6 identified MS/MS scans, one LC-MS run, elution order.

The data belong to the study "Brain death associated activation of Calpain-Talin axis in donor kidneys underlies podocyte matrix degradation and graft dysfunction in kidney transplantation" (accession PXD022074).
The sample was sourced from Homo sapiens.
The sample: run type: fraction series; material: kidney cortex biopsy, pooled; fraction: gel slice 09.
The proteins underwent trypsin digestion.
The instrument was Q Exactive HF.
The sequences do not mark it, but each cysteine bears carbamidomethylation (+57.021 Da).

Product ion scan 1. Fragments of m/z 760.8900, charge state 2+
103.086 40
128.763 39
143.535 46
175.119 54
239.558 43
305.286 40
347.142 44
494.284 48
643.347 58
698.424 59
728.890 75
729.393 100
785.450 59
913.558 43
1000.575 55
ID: M(ox)AQSSSKSPELLAR
Posterior probability: 90%
Cleavages seen: 6 of 13
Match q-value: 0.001
Measured neutral mass: 1519.765 Da
Explained peaks: prec-CH4SO++ isotope at 729.393; prec-CH4SO++ at 728.890; y6 at 698.424; y7 at 785.450; y12-NH3++ at 643.347; y9 at 1000.575; y1 at 175.119; b3 at 347.142; y8 at 913.558

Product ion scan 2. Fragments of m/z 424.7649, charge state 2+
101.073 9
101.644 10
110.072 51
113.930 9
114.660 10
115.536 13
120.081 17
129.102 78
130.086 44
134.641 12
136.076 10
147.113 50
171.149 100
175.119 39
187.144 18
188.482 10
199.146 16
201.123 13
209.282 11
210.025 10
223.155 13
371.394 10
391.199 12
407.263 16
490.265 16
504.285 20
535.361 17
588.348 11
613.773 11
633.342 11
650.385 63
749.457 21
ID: VVDKFIK
Posterior probability: 99%
Cleavages seen: 5 of 6
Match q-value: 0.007
Measured neutral mass: 847.515 Da
Explained peaks: a2 at 171.149; y1-H2O at 129.102; y5 at 650.385; y1 at 147.113; y1-NH3 at 130.086; y6 at 749.457; internal DKFI at 504.285; imm(F) at 120.081; y4 at 535.361; y3 at 407.263; b2 at 199.146; internal VDKF at 490.265; internal DKF at 391.199

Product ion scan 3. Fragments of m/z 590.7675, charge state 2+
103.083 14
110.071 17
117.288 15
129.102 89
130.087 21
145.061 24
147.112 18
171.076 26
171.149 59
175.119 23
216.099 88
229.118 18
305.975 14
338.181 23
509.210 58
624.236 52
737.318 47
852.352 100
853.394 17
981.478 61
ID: SGALDLDSCSR
Posterior probability: 99%
Cleavages seen: 7 of 10
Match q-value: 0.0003
Measured neutral mass: 1179.520 Da
Explained peaks: y7 at 852.352; b3 at 216.099; y4 at 509.210; y5 at 624.236; y6 at 737.318; b2 at 145.061; y1 at 175.119; internal LD at 229.118

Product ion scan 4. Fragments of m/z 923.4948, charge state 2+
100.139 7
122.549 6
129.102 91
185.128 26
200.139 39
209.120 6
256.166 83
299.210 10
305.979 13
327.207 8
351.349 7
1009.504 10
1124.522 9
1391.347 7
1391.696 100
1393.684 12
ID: ALAAKPGLDTYSLGGGGAAR
Posterior probability: 90%
Cleavages seen: 6 of 19
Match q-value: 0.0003
Measured neutral mass: 1844.975 Da
Explained peaks: y15 at 1391.696; b3 at 256.166; internal AK at 200.139; b2 at 185.128; y11 at 1009.504; a4 at 299.210; y12 at 1124.522; b4 at 327.207

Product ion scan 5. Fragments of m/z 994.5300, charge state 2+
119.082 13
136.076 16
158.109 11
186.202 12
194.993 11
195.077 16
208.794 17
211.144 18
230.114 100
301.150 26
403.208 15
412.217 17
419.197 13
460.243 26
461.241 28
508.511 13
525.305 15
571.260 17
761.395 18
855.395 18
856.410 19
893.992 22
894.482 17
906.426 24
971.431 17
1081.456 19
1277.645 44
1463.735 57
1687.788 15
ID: NSPLLSVSSQTITKENNR
Posterior probability: 90%
Cleavages seen: 6 of 17
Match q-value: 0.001
Measured neutral mass: 1987.045 Da
Explained peaks: y13 at 1463.735; y11 at 1277.645; y16++ at 893.992; y6 at 761.395; b4 at 412.217; b5 at 525.305; y3 at 403.208

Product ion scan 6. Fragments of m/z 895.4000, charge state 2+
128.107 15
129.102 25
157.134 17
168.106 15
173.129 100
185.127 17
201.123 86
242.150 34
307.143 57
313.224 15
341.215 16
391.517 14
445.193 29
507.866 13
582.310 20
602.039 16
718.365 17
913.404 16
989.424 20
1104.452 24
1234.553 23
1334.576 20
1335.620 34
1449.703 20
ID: SLEDLQDEYDFKCK
Posterior probability: 90%
Cleavages seen: 6 of 13
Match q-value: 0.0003
Measured neutral mass: 1788.785 Da
Explained peaks: a2 at 173.129; b2 at 201.123; y2 at 307.143; internal LQ at 242.150; b4 at 445.193; y1-H2O at 129.102; y8 at 1104.452; y4 at 582.310; y7 at 989.424